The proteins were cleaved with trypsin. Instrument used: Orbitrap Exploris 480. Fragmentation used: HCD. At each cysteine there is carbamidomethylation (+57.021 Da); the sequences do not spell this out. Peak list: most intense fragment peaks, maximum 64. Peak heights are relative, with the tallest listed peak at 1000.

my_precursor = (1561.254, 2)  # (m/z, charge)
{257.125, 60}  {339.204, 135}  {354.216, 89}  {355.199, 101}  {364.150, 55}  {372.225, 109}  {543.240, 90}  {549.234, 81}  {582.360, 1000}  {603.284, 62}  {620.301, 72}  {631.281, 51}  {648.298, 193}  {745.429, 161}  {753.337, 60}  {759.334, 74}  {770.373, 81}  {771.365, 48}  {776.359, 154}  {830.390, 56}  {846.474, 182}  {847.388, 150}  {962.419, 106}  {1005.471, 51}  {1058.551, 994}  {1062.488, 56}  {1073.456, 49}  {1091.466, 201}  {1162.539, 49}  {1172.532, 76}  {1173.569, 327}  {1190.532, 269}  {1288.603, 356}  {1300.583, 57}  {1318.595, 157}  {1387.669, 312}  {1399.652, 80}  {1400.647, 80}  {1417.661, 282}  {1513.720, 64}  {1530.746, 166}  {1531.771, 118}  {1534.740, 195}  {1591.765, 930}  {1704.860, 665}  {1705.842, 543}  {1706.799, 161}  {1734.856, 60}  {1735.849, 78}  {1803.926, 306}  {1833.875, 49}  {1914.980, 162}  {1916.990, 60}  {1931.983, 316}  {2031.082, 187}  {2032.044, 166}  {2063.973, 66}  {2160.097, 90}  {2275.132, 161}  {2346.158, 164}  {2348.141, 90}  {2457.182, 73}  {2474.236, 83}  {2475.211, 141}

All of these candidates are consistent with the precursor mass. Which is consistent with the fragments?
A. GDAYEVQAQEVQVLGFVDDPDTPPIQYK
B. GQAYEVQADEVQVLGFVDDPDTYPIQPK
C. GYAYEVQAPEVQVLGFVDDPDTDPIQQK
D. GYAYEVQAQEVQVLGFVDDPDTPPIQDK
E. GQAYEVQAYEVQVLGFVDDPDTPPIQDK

(B)

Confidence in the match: almost certain
Ion assignments: b3 = 257.125, PIQ internal = 339.204, y3-H2O = 354.216, y3-NH3 = 355.199, AYE internal = 364.150, y3 = 372.225, b5 = 549.234, y5 = 582.360, a6 = 620.301, b6-NH3 = 631.281, b6 = 648.298, y6 = 745.429, b7-NH3 = 759.334, b7 = 776.359, y7 = 846.474, b8 = 847.388, b9 = 962.419, y9 = 1058.551, b10-H2O = 1073.456, b10 = 1091.466, a11 = 1162.539, b11-H2O = 1172.532, y10 = 1173.569, b11 = 1190.532, y11 = 1288.603, b12-H2O = 1300.583, b12 = 1318.595, y12 = 1387.669, b13-H2O = 1399.652, b13-NH3 = 1400.647, b13 = 1417.661, b14-NH3 = 1513.720, b14 = 1530.746, y13 = 1534.740, y14 = 1591.765, y15 = 1704.860, b16 = 1734.856, b16 isotope = 1735.849, y16 = 1803.926, b17 = 1833.875, y17-NH3 = 1914.980, y17 = 1931.983, y18 = 2031.082, b19 = 2063.973, y19 = 2160.097, y20 = 2275.132, y21 = 2346.158, y22-NH3 = 2457.182, y22 = 2474.236